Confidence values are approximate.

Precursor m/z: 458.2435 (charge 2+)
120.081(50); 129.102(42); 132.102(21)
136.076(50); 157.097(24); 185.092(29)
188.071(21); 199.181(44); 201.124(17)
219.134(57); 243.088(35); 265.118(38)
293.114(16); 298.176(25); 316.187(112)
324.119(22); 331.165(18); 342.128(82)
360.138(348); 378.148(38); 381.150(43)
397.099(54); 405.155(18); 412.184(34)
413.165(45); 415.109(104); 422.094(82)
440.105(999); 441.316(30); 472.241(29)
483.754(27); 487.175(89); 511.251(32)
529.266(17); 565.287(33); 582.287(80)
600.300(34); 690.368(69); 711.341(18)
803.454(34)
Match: QETAVAPSL
Match probability: 99%
PTMs: none; Theoretical neutral mass: 914.4709 Da; Error: +1.7 ppm; Share of listed intensity explained: 19%; Bond coverage: 4 of 8; Protein: Microtubule-associated protein RP/EB family member 1 (MAPRE1, Q15691); Location: 133-141
Peak assignments:
ion	m/z
y1	132.102
y2-H2O	201.124
y2	219.134
y3-H2O	298.176
y3	316.187
a3	331.165
b3-NH3	342.128
b4-H2O	412.184
b4-NH3	413.165
b5-H2O	511.251
b5	529.266
b6-H2O	582.287
b6	600.300

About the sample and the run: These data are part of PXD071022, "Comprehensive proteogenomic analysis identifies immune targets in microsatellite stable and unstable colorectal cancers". This one is from Homo sapiens. The workflow contained no protease digestion step. MS used: Orbitrap Ascend.